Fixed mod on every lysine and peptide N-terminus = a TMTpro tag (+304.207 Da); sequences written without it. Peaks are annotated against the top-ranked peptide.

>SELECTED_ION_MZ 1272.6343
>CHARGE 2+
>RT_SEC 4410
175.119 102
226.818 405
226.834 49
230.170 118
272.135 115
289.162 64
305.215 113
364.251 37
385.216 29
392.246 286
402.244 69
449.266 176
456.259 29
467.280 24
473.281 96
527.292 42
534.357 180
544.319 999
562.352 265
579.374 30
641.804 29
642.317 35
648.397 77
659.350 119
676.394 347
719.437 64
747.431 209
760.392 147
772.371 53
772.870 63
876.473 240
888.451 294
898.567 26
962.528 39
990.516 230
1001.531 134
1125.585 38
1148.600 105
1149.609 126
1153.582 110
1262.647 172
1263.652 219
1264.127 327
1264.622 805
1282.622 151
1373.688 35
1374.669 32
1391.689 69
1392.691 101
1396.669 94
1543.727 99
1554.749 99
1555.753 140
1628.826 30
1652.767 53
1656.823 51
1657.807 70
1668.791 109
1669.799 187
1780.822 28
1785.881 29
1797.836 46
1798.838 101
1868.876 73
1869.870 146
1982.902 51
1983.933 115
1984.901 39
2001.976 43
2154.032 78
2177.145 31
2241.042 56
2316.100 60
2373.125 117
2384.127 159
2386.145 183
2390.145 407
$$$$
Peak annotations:
mz,ion
544.319,y5
1264.622,b9-H2O
676.394,b4
1264.127,precursor-NH3 2+
888.451,y8
392.246,b1
562.352,b3
876.473,b6
990.516,b7
1263.652,y11 M+1
747.431,b5
1669.799,y14 M+1
534.357,a3
449.266,b2
1262.647,y11
1282.622,b9
760.392,y7
1869.870,y16 M+1
1555.753,y13 M+1
1001.531,y9
1149.609,y10 M+1
659.350,y6
272.135,y2-NH3
1983.933,b15-NH3
305.215,tag ion
1153.582,b8
1668.791,y14
1148.600,y10
175.119,y1
1392.691,y12 M+1
1543.727,b11
1554.749,y13
473.281,y4
1396.669,b10
648.397,a4
1868.876,y16
402.244,y3
1391.689,y12
289.162,y2
719.437,a5
1982.902,y17
1656.823,b12
1797.836,y15
527.292,y5-NH3
1125.585,a8
364.251,a1
642.317,y6-NH3
1373.688,y12-H2O
1374.669,y12-NH3
1628.826,a12
456.259,y4-NH3
385.216,y3-NH3
1780.822,y15-NH3
What it could be:
#1 SGLNAENYENFIQTDAAINR (0.99)
Formula: C103[13C]7H171N29[15N]2O38
Bonds covered: 19 of 19
Observed mass: 2543.254 Da
Residues whose order the peaks leave open: none

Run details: Peptides were produced with trypsin as the protease. Instrument for these spectra: Orbitrap Fusion Lumos.